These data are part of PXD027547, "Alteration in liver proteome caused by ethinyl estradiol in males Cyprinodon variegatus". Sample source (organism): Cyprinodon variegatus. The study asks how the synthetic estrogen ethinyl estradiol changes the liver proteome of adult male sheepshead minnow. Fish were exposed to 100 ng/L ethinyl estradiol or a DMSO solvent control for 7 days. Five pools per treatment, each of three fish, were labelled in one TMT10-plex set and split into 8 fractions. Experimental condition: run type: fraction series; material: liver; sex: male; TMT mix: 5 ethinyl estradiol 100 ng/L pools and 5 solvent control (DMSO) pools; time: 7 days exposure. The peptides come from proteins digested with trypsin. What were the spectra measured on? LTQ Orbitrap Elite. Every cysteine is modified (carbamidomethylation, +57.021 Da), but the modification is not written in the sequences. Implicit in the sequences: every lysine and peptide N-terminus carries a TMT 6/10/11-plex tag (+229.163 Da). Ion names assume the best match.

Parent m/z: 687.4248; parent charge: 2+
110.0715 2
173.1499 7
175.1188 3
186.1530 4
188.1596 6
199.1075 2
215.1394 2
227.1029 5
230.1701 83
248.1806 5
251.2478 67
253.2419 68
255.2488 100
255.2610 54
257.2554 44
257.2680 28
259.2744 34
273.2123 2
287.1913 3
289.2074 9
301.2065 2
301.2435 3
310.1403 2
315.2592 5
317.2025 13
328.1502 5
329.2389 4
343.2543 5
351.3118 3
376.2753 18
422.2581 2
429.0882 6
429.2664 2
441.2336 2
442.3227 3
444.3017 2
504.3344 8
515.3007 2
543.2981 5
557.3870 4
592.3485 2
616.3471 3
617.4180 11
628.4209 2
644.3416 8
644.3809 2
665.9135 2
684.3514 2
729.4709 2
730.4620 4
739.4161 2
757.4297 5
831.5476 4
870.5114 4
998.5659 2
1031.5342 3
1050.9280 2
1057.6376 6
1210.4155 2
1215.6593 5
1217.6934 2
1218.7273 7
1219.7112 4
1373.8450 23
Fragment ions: 376.28: y1 +K, 504.33: y2 +Q, 617.42: y3 +L, 831.55: y5 +TI, 1057.64: y7 +PE, 317.20: b1 +S, 543.30: b3 +PE, 644.34: b4 +T, 757.43: b5 +I, 870.51: b6 +L, 998.57: b7 +Q, 739.42: b5-H2O, 289.21: a1, 515.30: a3, 616.35: a4, 1373.85: precursor, 230.17: cleaved tag
Best candidate: SPETILQK, 90%
Intensity explained: 28% | Precursor neutral mass: 1372.835 Da